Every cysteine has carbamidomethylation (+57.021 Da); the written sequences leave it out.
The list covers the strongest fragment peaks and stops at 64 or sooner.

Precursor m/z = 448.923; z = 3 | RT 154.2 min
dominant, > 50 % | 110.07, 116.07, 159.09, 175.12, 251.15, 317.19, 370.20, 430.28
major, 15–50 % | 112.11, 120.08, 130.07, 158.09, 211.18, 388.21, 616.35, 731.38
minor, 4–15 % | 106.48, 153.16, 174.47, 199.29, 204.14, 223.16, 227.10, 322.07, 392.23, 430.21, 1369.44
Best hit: HLHLLDWLAAR
Assignment confidence: 0.99
Calculated monoisotopic mass: 1343.7462 Da | Taxon: Homo sapiens
Fragment matches:
370.20 → b3-H2O
159.09 → Imm-W
317.19 → y3
251.15 → b2
430.28 → y4
175.12 → y1
110.07 → Imm-H
616.35 → y5
158.09 → y1-NH3
731.38 → y6
388.21 → b3
223.16 → a2

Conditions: The sample derives from Homo sapiens. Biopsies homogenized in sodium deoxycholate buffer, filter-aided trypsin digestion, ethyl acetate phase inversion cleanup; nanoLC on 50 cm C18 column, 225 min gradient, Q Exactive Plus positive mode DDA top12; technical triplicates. Sample conditions: material: colon mucosa biopsy; clinical group: rheumatoid arthritis, gastrointestinal healthy; method: label-free LC-MS/MS, Q Exactive Plus, positive DDA. The protein sample was treated with trypsin for digestion. Fragmentation technique: HCD.